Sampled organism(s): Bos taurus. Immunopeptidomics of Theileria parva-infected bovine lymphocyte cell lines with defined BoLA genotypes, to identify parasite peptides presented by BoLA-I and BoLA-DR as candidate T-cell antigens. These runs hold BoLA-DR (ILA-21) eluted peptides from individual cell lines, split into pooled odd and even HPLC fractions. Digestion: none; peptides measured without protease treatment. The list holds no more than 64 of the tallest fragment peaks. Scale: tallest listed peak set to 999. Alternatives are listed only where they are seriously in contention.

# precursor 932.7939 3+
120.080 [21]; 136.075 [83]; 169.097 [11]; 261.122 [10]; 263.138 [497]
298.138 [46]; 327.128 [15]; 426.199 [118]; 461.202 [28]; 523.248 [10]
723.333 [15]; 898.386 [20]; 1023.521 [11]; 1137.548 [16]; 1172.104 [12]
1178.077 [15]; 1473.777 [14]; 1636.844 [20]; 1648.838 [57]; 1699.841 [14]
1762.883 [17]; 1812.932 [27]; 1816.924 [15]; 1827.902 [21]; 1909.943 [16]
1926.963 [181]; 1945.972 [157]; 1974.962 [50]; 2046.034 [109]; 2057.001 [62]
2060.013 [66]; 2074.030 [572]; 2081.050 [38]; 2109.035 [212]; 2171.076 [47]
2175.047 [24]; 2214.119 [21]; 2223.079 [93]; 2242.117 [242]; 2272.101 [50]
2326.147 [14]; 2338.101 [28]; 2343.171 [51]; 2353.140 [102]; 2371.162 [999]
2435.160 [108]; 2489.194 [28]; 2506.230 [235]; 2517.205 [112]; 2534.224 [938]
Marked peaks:
mz,ion
263.14,y2
723.33,y6
1137.55,y19^2+
426.20,b4
523.25,b5
898.39,b8
1699.84,b15
1812.93,b16
1926.96,b17
2074.03,b18
2171.08,b19
2242.12,b20
2371.16,b21
2534.22,b22
1909.94,b17-NH3
2057.00,b18-NH3
2353.14,b21-H2O
2517.21,b22-NH3
2046.03,a18
2214.12,a20
2343.17,a21
2506.23,a22
169.10,int PA
261.12,int PY
298.14,int PAE
327.13,int PDN
461.20,int PAEY
120.08,imm. F
136.08,imm. Y
Assignment: VPDNPPYDKGAFRIEINFPAEYPF
Conf.: good, 90%
Mods: none | Bonds covered: 11 of 23 | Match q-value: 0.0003 | Protein: Ubiquitin-conjugating enzyme E2 L3 (UBE2L3, Q3MHP1) | Location: 40-63 | Observed mass: 2795.360 Da